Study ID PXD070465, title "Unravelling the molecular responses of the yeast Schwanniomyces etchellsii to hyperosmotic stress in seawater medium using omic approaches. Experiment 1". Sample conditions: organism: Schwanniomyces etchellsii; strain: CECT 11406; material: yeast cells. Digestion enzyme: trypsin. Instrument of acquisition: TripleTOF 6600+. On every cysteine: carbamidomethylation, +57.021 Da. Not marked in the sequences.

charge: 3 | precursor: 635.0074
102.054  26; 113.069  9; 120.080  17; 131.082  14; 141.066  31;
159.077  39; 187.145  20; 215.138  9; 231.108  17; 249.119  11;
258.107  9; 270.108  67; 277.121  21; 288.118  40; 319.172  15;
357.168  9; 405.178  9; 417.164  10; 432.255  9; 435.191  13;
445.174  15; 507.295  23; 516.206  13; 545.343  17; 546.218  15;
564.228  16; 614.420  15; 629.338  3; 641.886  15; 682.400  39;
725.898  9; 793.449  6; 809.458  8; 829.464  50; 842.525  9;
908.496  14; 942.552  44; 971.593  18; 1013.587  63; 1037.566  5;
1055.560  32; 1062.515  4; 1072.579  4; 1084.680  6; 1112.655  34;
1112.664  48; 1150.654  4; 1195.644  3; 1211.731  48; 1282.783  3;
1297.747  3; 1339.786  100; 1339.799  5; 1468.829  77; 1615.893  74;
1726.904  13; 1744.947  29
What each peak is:
y3 +GSR	319.172
y4 +L	432.255
y5 +L	545.343
y6 +H	682.400
y7 +F	829.464
y8 +L	942.552
y9 +A	1013.587
y9++	507.295
y10 +V	1112.655
y11 +V	1211.731
y12 +A	1282.783
y12++	641.886
y13 +G	1339.786
y14 +E	1468.829
y15 +F	1615.893
y16 +E	1744.947
b2 +GT	159.077
b3 +E	288.118
b4 +F	435.191
b5 +E	564.228
y14-H2O++	725.898
y16-H2O	1726.904
b2-H2O	141.066
b3-H2O	270.108
b5-H2O	546.218
a2	131.082
precursor-NH3+++	629.338
internal-EGA	258.107
internal-EF	277.121
internal-FEGA	405.178
imm E	102.054
imm F	120.080
Top candidate: GTEFEGAVVALFHLLGSR [confident, 99%]
PTMs: none; Theoretical neutral mass: 1901.9999 Da; Precursor error: +0.2 ppm; Intensity explained: 77%; Bonds covered: 14 of 17; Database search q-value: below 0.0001; Neutral mass: 1902.000 Da; Residues whose order the peaks leave open: G1-T2, G16-R18